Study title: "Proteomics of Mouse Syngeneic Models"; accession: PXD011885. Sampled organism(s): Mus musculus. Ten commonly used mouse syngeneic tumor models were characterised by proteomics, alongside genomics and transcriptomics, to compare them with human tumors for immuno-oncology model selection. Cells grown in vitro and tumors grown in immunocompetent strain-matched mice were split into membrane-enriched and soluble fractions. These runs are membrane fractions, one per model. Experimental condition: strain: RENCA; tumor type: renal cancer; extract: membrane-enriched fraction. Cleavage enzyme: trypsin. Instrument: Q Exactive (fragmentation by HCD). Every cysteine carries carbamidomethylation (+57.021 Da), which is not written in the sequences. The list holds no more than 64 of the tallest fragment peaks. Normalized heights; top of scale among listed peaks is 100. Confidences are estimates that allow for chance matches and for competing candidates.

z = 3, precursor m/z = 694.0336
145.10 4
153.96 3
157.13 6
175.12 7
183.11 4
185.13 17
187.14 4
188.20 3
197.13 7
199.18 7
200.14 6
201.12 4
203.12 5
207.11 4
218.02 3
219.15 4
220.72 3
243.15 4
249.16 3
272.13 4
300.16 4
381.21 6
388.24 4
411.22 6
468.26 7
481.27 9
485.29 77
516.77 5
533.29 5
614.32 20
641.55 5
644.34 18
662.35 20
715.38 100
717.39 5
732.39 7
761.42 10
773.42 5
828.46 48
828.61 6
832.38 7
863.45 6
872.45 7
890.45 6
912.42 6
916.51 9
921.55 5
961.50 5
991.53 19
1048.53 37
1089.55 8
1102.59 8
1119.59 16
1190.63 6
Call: QVSLAYVEAAGYLTEPVNR, very high
Modified residues: none
Theoretical neutral mass: 2079.0637 Da
Explained intensity: 78%
Cleavages seen: 12 of 18
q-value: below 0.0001
From protein: Glycerol-3-phosphate dehydrogenase, mitochondrial (Gpd2, Q64521)
Residues: 34-52
Species: Mus musculus
Observed mass: 2079.079 Da
Assigned peaks:
* 715.38 = y6
* 485.29 = y4
* 828.46 = y7
* 1048.53 = y9
* 662.35 = b6
* 614.32 = y5
* 991.53 = y8
* 644.34 = b6-H2O
* 185.13 = int(LA)
* 1119.59 = y10
* 761.42 = b7
* 1089.55 = b11
* 197.13 = int(PV)
* 872.45 = b8-H2O
* 468.26 = y4-NH3
* 175.12 = y1
* 411.22 = b4-NH3
* 1190.63 = y11
* 157.13 = int(LA-CO)
* 890.45 = b8
* 200.14 = a2
* 961.50 = b9
* 183.11 = int(SL-H2O)
* 272.13 = y2-NH3
* 201.12 = int(SL)
* 388.24 = y3
* 243.15 = y4++
* 300.16 = int(VEA)